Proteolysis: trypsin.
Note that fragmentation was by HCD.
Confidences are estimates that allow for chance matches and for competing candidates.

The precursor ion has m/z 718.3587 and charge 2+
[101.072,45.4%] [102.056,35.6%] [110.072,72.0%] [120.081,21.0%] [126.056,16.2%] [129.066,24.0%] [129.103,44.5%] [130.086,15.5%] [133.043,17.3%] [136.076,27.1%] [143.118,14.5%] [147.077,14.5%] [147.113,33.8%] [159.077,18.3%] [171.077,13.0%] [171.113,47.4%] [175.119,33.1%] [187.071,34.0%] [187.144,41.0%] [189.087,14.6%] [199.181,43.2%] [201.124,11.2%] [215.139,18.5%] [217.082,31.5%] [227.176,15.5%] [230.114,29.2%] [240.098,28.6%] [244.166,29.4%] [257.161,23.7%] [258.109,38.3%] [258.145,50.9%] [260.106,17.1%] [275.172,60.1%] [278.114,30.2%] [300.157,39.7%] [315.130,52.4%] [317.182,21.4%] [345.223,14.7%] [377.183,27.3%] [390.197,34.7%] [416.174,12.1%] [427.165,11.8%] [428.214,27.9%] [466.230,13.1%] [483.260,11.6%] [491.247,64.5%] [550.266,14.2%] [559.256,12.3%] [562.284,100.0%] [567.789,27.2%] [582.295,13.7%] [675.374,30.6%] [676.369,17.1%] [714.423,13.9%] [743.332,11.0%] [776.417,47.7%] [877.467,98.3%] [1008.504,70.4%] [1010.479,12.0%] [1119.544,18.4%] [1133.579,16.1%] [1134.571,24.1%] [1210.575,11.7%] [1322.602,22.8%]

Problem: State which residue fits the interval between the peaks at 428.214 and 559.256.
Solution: The two peaks differ by 131.042; this matches methionine (M), residue mass 131.040.

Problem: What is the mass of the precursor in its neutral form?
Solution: Applying (m/z − 1.00728) × 2 yields 1434.703 Da.

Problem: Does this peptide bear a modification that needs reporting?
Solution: Negative.

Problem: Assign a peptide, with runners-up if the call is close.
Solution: IGEQMTTIATDQK
P(correct): 99%

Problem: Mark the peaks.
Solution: 147.113 (y(1)), 275.172 (y(2)), 390.197 (y(3)), 491.247 (y(4)), 562.284 (y(5)), 675.374 (y(6)), 776.417 (y(7)), 877.467 (y(8)), 1008.504 (y(9)), 171.113 (b(2)), 300.157 (b(3)), 428.214 (b(4)), 559.256 (b(5)), 129.103 (y(1)-H2O), 130.086 (y(1)-NH3), 257.161 (y(2)-H2O), 258.145 (y(2)-NH3), 1119.544 (y(10)-NH3), 743.332 (b(7)-H2O), 143.118 (a(2)), 159.077 (int(GE-CO)), 187.071 (int(GE)), 187.144 (int(TI-CO)), 189.087 (int(TD-CO)), 215.139 (int(TI)), 217.082 (int(TD)), 230.114 (int(EQ-CO)), 240.098 (int(EQ-H2O)), 258.109 (int(EQ)), 260.106 (int(QM)), 315.130 (int(GEQ)), 101.072 (imm. Q), 102.056 (imm. E)

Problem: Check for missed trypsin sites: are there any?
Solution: Zero missed sites.